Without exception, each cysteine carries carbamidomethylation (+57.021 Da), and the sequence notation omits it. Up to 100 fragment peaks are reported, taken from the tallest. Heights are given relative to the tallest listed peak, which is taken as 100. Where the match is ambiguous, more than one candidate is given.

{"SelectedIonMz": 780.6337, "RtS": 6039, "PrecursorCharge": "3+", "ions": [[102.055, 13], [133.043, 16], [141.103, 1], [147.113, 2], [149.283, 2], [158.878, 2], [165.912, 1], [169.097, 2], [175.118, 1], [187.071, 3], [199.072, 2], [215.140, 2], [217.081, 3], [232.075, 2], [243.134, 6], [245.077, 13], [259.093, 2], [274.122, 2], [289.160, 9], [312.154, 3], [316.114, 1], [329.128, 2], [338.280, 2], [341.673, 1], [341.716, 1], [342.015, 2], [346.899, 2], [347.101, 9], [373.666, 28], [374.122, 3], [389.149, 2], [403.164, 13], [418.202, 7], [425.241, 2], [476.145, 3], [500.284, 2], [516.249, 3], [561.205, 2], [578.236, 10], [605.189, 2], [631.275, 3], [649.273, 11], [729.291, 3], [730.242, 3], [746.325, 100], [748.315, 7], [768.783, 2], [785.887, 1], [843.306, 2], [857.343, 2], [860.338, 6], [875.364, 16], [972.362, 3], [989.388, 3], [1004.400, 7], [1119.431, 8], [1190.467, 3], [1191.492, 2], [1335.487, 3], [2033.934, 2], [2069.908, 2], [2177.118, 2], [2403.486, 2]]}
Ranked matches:
- LECIDNDECADEEPACEGGR picked at isotope +1: 0.90
Formula: C89H139N27O41S3
Bonds covered: 16 of 19
Precursor neutral mass: 2338.879 Da (M+1 peak)
What each peak is: [(102.055, "Imm-E"), (133.043, "Imm-C(cam)"), (141.103, "int(PA-CO)"), (169.097, "int(PA)"), (175.118, "y1+"), (187.071, "int(AD)"), (215.140, "a2+"), (217.081, "int(DE-CO)"), (232.075, "int(CA)"), (243.134, "b2+"), (245.077, "int(DE)"), (259.093, "int(EE)"), (274.122, "int(CI)"), (289.160, "y3+"), (316.114, "int(ADE)"), (329.128, "int(PAC)"), (347.101, "int(CAD)"), (373.666, "y7++"), (374.122, "int(DEE)"), (389.149, "int(CID)"), (403.164, "b3+"), (418.202, "y4+"), (476.145, "int(DECA)"), (516.249, "b4+"), (561.205, "y5-NH3+"), (578.236, "y5+"), (631.275, "b5+"), (649.273, "y6+"), (729.291, "y7-NH3+"), (746.325, "y7+"), (843.306, "b7-NH3+"), (857.343, "y8-H2O+"), (860.338, "b7+"), (875.364, "y8+"), (972.362, "b8-NH3+"), (989.388, "b8+"), (1004.400, "y9+"), (1119.431, "y10+"), (1190.467, "y11+"), (1335.487, "b11+")]

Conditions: This one is from Homo sapiens. The sample: fraction: 02. The proteins underwent trypsin digestion. For these spectra the fragmentation method was HCD.